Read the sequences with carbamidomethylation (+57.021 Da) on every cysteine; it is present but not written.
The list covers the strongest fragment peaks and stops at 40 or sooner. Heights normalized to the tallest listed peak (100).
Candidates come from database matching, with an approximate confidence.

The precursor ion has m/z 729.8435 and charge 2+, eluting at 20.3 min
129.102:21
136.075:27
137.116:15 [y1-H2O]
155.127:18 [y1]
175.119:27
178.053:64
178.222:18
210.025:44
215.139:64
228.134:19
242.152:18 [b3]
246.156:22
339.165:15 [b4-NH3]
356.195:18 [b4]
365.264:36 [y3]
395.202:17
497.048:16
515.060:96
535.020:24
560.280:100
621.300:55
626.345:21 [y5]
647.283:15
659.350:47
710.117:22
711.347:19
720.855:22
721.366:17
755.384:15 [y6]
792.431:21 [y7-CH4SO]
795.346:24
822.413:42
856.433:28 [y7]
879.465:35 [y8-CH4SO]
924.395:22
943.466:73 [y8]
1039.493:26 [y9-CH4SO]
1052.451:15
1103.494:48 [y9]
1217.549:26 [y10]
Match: AGLNCSTENM[Oxidation]PIK[Label:13C(6)15N(2)]
Probability: 99%
Mods: oxidation on M10 and a heavy SILAC label on K13; Elemental formula: C52[13C]6H99N15[15N]2O22S2; Theoretical neutral mass: 1457.6734 Da; Explained intensity: 32%; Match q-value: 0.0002; From protein: Eukaryotic translation initiation factor 2 subunit 1 (EIF2S1, P05198); Residues: 214-226; Measured neutral mass: 1457.672 Da

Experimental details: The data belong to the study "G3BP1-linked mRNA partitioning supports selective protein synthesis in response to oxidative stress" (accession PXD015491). The sample derives from Homo sapiens. Sample conditions: strain: PC-3; material: cells; extract: streptavidin pull-down of APEX-biotinylated proteins; silac mix: light empty-vector APEX control and heavy APEX-G3BP1. Proteins were subjected to digestion with trypsin. Instrument used: Orbitrap Fusion Lumos. Fragmentation used: HCD.